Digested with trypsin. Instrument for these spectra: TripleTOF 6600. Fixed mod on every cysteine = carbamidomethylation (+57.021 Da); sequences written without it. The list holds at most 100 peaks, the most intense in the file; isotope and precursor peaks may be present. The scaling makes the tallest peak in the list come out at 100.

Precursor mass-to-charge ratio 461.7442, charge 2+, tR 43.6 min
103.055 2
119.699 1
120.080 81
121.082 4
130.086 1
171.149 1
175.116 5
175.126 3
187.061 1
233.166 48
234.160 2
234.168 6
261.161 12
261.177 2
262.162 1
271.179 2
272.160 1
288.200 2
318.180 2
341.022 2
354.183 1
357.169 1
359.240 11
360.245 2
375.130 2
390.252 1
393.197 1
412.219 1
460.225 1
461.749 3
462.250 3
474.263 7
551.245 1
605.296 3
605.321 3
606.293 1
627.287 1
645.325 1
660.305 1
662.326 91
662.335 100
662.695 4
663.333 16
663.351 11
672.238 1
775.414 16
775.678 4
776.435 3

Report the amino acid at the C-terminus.
Arginine (R).

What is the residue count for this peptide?
8 amino acid residues.

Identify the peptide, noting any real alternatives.
  FLGMDALR (99%)

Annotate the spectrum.
120.080 is immonium F | 121.082 is immonium F isotope | 175.116 is y1 | 233.166 is a2 | 234.168 is a2 isotope | 261.161 is b2 | 262.162 is b2 isotope | 271.179 is y2-NH3 | 288.200 is y2 | 318.180 is b3 | 359.240 is y3 | 360.245 is y3 isotope | 375.130 is internal-GMDA | 461.749 is p++ | 462.250 is p++ isotope | 474.263 is y4 | 605.296 is y5 | 606.293 is y5 isotope | 645.325 is y6-NH3 | 662.326 is y6 | 663.333 is y6 isotope | 775.414 is y7

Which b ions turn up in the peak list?
b2 and b3.

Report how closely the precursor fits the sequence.
The calculated value is m/z 461.7444, and the resulting error is -0.4 ppm.